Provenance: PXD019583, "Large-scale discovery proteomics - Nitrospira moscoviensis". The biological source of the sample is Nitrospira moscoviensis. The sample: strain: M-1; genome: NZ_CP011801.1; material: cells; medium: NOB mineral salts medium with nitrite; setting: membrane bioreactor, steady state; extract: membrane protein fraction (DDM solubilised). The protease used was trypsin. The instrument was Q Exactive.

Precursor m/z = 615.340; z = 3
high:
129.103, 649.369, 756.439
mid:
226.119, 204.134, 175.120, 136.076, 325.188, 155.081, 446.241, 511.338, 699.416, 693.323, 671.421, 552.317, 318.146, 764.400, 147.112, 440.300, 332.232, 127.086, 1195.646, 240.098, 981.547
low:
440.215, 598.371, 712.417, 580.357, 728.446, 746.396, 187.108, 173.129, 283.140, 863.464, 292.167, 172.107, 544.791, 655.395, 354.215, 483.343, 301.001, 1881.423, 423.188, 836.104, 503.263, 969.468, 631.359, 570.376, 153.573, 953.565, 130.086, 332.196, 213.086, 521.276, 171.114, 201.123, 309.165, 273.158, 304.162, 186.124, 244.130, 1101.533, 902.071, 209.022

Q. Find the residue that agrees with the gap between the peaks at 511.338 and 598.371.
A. The observed gap, 87.033, agrees with the residue mass of serine (S), 87.032.

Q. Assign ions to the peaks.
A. 147.112 (y1), 204.134 (y2), 332.232 (y3), 552.317 (y5), 649.369 (y6), 325.188 (y6++), 764.400 (y7), 863.464 (y8), 544.791 (y10++), 440.300 (b4), 511.338 (b5), 598.371 (b6), 699.416 (b7), 756.439 (b8), 981.547 (b10), 1195.646 (b12), 129.103 (y1-H2O), 130.086 (y1-NH3), 186.124 (y2-H2O), 187.108 (y2-NH3), 746.396 (y7-H2O), 580.357 (b6-H2O), 483.343 (a5), 570.376 (a6), 671.421 (a7), 728.446 (a8), 127.086 (internal GP-CO), 155.081 (internal GP), 171.114 (internal GL), 213.086 (internal DP), 226.119 (internal PQ), 283.140 (internal GPQ), 292.167 (internal YK), 318.146 (internal PGY), 440.215 (internal PQVD), 446.241 (internal PGYK), 503.263 (internal PGYKG), 136.076 (imm. Y)

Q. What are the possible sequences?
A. RGLIASTGPQVDPGYKGK
Probability: 99%
Other possibilities: none close

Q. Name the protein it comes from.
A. Putative dCTP deaminase (NITMOv2_3786, A0A0K2GHR9), residues 96 to 113.

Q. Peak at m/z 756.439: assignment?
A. Assignment for m/z 756.439: b8, i.e. the first 8 residues (RGLIASTG), charge 1+.

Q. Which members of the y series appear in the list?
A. y1, y2, y3, y5, y6, y7, y8 and y10.

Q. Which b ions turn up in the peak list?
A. b4, b5, b6, b7, b8, b10 and b12.